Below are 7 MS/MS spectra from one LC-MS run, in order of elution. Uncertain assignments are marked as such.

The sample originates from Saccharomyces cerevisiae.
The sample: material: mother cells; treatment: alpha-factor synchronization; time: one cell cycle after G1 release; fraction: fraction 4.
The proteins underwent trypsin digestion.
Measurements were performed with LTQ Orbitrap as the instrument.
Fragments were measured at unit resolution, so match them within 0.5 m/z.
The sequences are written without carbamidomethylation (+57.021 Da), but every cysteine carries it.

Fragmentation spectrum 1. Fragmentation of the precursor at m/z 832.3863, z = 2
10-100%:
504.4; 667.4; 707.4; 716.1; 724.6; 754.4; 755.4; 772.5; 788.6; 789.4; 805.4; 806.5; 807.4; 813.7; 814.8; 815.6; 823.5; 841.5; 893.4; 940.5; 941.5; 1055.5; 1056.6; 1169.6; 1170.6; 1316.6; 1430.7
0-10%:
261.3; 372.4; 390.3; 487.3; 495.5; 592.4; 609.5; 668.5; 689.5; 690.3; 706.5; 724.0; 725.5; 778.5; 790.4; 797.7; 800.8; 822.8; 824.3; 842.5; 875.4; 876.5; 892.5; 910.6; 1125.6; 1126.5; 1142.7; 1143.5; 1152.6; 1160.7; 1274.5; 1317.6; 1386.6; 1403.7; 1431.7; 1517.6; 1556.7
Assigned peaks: no ion series assigned
Likeliest peptide: no peptide assigned

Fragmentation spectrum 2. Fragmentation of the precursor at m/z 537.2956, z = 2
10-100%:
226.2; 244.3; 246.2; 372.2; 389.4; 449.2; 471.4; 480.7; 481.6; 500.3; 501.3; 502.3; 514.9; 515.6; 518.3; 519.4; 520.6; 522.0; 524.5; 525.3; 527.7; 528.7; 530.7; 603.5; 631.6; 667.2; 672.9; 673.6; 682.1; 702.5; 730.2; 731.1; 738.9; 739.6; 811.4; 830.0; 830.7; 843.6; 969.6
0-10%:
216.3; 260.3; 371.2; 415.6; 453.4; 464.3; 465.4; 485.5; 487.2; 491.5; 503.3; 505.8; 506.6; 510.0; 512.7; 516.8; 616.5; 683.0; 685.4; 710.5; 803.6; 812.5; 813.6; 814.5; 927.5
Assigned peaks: {"260.3": "y2 +LK", "389.4": "y3 +E", "502.3": "y4 +I", "603.5": "y5 +T", "702.5": "y6 +V", "830.7": "y7 +Q", "480.7": "y8^2 +E", "244.3": "b2 +NE", "372.2": "b3 +Q", "471.4": "b4 +V", "685.4": "b6 +TI", "927.5": "b8 +EL", "371.2": "y3-H2O", "485.5": "y4-NH3", "813.6": "y7-NH3", "226.2": "b2-H2O", "453.4": "b4-H2O", "216.3": "a2", "528.7": "parent-H2O^2", "503.3": "y4+i"}
Likeliest peptide: NEQVTIELK [high]
Calculated monoisotopic mass: 1072.5764 Da
Precursor mass error: +0.2 ppm
Backbone bonds with an ion: 8 of 8
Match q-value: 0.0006
Stretches of unproven order: none

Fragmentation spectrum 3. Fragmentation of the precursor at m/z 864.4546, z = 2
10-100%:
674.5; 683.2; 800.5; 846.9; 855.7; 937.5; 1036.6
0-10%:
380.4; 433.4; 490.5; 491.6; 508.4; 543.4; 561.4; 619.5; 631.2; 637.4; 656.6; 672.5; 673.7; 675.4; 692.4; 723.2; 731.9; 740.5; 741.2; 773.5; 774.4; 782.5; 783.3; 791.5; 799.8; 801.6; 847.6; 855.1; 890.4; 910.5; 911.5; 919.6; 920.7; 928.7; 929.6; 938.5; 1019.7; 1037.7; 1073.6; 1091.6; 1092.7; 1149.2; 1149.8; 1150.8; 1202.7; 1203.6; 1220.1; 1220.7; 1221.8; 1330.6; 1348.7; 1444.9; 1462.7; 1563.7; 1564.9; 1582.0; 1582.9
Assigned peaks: no ion series assigned
Likeliest peptide: none found

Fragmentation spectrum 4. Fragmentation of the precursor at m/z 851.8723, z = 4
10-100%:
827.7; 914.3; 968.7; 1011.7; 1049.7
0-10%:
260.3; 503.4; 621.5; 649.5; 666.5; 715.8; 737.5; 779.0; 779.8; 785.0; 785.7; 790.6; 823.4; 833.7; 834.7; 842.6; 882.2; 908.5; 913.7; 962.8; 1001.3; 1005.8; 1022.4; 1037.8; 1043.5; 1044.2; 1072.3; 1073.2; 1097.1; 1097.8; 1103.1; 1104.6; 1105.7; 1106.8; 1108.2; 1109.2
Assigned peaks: {"1104.6": "y9", "1072.3": "y18^2", "1105.7": "y9+i"}
Likeliest peptide: VCNEYPNCPKPPGTCEFLHPNEDEELMK [fairly high]
Calculated monoisotopic mass: 3403.4618 Da
Precursor mass error: -0.5 ppm
Backbone bonds with an ion: 2 of 27
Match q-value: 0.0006
Stretches of unproven order: V1-K10, P11-H19, P20-K28

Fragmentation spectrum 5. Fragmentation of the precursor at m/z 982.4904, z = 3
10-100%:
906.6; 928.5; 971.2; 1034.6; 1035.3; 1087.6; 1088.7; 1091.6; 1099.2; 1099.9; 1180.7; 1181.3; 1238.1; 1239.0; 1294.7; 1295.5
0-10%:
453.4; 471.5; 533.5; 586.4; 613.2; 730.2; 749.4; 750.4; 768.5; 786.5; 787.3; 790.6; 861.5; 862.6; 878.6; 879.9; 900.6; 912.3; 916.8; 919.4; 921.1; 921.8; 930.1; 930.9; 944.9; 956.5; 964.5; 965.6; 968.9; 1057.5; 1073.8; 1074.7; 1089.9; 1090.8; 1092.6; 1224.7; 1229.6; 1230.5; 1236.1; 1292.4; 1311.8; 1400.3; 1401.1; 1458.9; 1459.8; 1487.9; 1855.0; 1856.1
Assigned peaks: {"533.5": "y5", "790.6": "y8 +GSI", "1087.6": "y11 +PEA", "1224.7": "y12 +H", "1311.8": "y13 +S", "1458.9": "y14 +F", "730.2": "y14^2", "786.5": "y15^2 +I", "879.9": "y17^2 +SV", "1855.0": "y18 +P", "928.5": "y18^2", "1099.2": "y21^2 +ENV", "1180.7": "y22^2 +Y", "1238.1": "y23^2 +D", "906.6": "y25^3 +KL", "944.9": "y26^3 +D", "471.5": "b4", "586.4": "b5 +D", "749.4": "b6 +Y", "878.6": "b7 +E", "1091.6": "b9 +NV", "1487.9": "b13", "930.1": "b16^2 +FSH", "1292.4": "b24^2", "1400.3": "b26^2 +SE", "453.4": "b4-H2O", "1074.7": "b9-NH3", "921.1": "b16-H2O^2", "964.5": "a8", "1294.7": "y24^2 or y13-NH3", "750.4": "b6+i", "1088.7": "y11+i", "1092.6": "b9+i", "1459.8": "y14+i", "1856.1": "y18+i"}
Likeliest peptide: NDKLDYENVPSVIFSHPEAGSIGISEK [high]
Calculated monoisotopic mass: 2944.4454 Da
Precursor mass error: +1.3 ppm
Backbone bonds with an ion: 17 of 26
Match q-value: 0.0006
Stretches of unproven order: K3-L4, N8-V9, S11-V12, P17-A19, G20-I22, G23-I24, S25-E26

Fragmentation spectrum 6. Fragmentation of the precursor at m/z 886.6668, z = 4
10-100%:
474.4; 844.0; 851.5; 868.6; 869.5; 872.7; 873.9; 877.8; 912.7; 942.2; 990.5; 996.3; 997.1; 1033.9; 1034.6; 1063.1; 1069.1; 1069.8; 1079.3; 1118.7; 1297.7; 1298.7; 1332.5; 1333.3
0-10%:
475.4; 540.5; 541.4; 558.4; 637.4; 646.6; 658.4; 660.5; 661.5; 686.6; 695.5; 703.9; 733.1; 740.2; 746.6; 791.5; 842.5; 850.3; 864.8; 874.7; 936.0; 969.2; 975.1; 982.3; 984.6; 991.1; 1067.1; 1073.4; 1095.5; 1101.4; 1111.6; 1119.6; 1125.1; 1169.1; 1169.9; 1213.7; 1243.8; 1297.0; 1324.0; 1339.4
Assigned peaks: {"912.7": "y15^2", "969.2": "y16^2 +L", "1069.1": "y18^2 +AE", "1118.7": "y19^2 +V", "1332.5": "y23^2", "942.2": "y24^3 +C", "996.3": "y25^3 +Y", "1063.1": "y27^3 +SI", "558.4": "b6", "975.1": "b18^2", "1033.9": "y17^2 or y26^3", "1079.3": "b10 or b29^3"}
Likeliest peptide: TAANSIYCPTQTVAELDLMSGILHCEDKDYK [fairly high]
Calculated monoisotopic mass: 3542.6368 Da
Precursor mass error: +0.4 ppm
Backbone bonds with an ion: 9 of 30
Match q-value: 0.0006
Stretches of unproven order: T1-N4, S5-I6, P9-T12, A14-E15, D17-L18, M19-K31

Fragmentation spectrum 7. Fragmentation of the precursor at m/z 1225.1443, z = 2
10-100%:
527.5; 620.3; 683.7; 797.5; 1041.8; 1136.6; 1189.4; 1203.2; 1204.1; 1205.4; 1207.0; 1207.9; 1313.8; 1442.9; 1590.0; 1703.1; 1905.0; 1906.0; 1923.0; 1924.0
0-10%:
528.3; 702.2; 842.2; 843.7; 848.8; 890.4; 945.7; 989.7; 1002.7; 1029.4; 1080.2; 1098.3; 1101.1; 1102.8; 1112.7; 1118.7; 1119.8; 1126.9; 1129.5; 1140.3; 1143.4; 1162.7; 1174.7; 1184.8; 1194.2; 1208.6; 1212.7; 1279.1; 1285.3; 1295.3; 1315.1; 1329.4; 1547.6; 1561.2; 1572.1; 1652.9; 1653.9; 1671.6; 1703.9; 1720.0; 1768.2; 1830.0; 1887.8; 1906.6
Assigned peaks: {"527.5": "y5", "683.7": "y7 +GV", "797.5": "y8 +N", "1041.8": "y10 +MI", "1313.8": "y13 +GTN", "1442.9": "y14 +E", "1590.0": "y15 +F", "1703.1": "y16 +L", "1140.3": "y22^2", "1136.6": "b11", "1652.9": "b16", "1923.0": "b19 +NGV", "989.7": "b10-H2O", "1118.7": "b11-H2O", "1905.0": "b19-H2O", "620.3": "a7", "528.3": "y5+i", "1119.8": "b11-H2O+i", "1653.9": "b16+i", "1703.9": "y16+i", "1906.0": "b19-H2O+i", "1924.0": "b19+i"}
Likeliest peptide: IGEGSFGVLFEGTNMINGVPVAIK [fairly high]
Calculated monoisotopic mass: 2448.2723 Da
Precursor mass error: +0.7 ppm
Backbone bonds with an ion: 9 of 23
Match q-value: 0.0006
Stretches of unproven order: I1-G2, E3-V8, G12-N14, M15-I16, G18-V19, P20-K24